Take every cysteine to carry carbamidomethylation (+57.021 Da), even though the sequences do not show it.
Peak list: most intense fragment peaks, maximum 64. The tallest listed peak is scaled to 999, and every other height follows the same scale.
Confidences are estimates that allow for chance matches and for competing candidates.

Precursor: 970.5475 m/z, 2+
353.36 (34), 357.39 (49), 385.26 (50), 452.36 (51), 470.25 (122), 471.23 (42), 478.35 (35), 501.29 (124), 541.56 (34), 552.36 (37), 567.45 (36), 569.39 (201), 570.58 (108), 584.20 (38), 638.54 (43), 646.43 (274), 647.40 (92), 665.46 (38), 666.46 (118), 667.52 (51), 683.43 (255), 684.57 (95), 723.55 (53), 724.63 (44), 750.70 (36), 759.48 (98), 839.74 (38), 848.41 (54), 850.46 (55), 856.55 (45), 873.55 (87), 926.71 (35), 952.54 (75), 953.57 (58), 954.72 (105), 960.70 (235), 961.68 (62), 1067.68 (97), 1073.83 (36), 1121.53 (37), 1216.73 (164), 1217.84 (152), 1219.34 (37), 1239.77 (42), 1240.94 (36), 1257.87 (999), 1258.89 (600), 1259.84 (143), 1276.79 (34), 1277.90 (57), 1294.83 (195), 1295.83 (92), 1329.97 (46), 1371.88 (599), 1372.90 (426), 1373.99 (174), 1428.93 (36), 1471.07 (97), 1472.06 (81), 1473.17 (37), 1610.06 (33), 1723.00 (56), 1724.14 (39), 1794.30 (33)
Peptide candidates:
  VEQLVNPSLSNLPAFLAK, very high, 99%
PTMs: none; Formula: C89H146N22O26; Order not shown by the fragments: V1-Q3, P7-S8, P13-A14
Interpreted peaks:
478.35	y4
646.43	y6
759.48	y7
873.55	y8
960.70	y9
1073.83	y10
1257.87	y12
1371.88	y13
1471.07	y14
357.39	b3
470.25	b4
569.39	b5
683.43	b6
1067.68	b10
1294.83	b12
1610.06	b15
1723.00	b16
1794.30	b17
1239.77	y12-H2O
452.36	b4-H2O
552.36	b5-NH3
665.46	b6-H2O
666.46	b6-NH3
850.46	b8-NH3
1276.79	b12-H2O
1277.90	b12-NH3
541.56	a5
839.74	a8
952.54	a9
471.23	b4 isotope
647.40	y6 isotope
667.52	b6-NH3 isotope
684.57	b6 isotope
1240.94	y12-H2O isotope
1258.89	y12 isotope
1295.83	b12 isotope
1372.90	y13 isotope
1472.06	y14 isotope
1724.14	b16 isotope

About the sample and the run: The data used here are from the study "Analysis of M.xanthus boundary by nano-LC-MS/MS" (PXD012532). Source organism: Myxococcus xanthus DK 1622. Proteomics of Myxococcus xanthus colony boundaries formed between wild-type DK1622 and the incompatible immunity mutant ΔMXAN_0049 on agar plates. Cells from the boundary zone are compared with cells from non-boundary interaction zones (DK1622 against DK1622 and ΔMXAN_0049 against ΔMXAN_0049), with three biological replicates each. Experimental condition: strain: DK1622; material: colony cells from interaction zone; medium: CTT agar (1.5%); pairing: wild type with wild type (non-boundary); genotype: wild type. The proteins were cleaved with trypsin. Spectra from LTQ Orbitrap Velos, fragmentation method CID. Expect fragment mass errors of up to 0.5 m/z.